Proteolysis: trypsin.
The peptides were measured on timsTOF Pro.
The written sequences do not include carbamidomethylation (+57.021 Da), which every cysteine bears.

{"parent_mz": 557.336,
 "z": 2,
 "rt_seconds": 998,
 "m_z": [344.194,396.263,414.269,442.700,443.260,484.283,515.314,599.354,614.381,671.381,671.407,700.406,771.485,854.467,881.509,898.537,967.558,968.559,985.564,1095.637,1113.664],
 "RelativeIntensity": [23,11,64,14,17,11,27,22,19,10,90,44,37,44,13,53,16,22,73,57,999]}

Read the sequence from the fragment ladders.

Given a precursor m/z of 557.336 and a charge of 2+, the neutral mass equals 1112.657 Da.

y-ion series, C-terminus onward, starting at 19.018 (water plus a proton):
y ion 414.269: +395.251 = unidentified residues
y ion 515.314: +101.045 = T
y ion 614.381: +99.067 = V
y ion 671.407: +57.026 = G
y ion 898.537: +227.130 = a mass that would fit A + R, or L/I + N, or Q + V
y ion 985.564: +87.027 = S
Mass difference, last y ion to MH+: 128.10 = K

Starting from a proton (1.007), the b series reads from the N-terminus:
b ion 344.194: +343.187 = unidentified residues
b ion 443.260: +99.066 = V
b ion 599.354: +156.094 = a mass that would fit R, or G + V
b ion 700.406: +101.052 = T
b ion 854.467: +154.061 = a mass that would fit G + P
b ion 967.558: +113.091 = L/I
Delta mass, final b ion to full peptide (MH+ minus water): 128.10 = K

From b 344.194, y 898.537 and the neutral mass: 128.06 = Q

Together the steps give KSQVGVT(154.061 Da)LK, with each open stretch written as its mass. L is written for L/I.

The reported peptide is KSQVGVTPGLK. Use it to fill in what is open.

PG weighs 154.074, for the gap of 154.061.
Total: 1112.655 Da calculated, 1112.657 Da from the precursor.

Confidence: 99%
Peak labels:
1113.664  precursor
671.407  y7
985.564  y10
414.269  y4
898.537  y9
700.406  b7
854.467  b9
515.314  y5
344.194  b3
599.354  b6
968.559  y10-NH3
614.381  y6
443.260  b4
967.558  b10
881.509  y9-NH3
484.283  b10^2